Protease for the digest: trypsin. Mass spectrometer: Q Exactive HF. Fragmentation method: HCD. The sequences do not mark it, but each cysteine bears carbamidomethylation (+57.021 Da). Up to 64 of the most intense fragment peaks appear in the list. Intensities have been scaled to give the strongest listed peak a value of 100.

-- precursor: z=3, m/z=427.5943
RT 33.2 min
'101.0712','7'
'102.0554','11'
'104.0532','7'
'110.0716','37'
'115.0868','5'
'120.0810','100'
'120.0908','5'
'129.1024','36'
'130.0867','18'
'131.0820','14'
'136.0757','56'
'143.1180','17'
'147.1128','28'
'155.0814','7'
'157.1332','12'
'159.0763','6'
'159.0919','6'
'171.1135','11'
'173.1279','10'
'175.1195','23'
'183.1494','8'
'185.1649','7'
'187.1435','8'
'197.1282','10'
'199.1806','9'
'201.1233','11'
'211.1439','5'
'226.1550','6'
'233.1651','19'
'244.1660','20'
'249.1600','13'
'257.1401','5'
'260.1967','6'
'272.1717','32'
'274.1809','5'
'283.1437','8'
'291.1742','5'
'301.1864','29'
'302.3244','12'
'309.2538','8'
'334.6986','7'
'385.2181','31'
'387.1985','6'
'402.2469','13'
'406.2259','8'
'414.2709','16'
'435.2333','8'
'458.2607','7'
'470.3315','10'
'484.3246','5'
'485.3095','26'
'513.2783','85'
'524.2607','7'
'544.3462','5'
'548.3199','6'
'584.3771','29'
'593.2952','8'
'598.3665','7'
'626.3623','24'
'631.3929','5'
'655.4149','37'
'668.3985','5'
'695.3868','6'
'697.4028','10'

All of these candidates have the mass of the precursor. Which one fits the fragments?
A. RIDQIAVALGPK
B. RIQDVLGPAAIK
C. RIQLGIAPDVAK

A (RIDQIAVALGPK). b and y ion matches: 12 for A, 4 for B and 1 for C.

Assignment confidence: confident, 99%
Assignments:
ion	m/z
imm. Q	101.07
y1-18	129.10
y1-17	130.09
y1	147.11
y2-18	226.16
y2	244.17
b4^2	257.14
y3	301.19
b3	385.22
y4	414.27
y5	485.31
b4	513.28
y6	584.38
a5	598.37
b5	626.36
y7	655.41
b6	697.40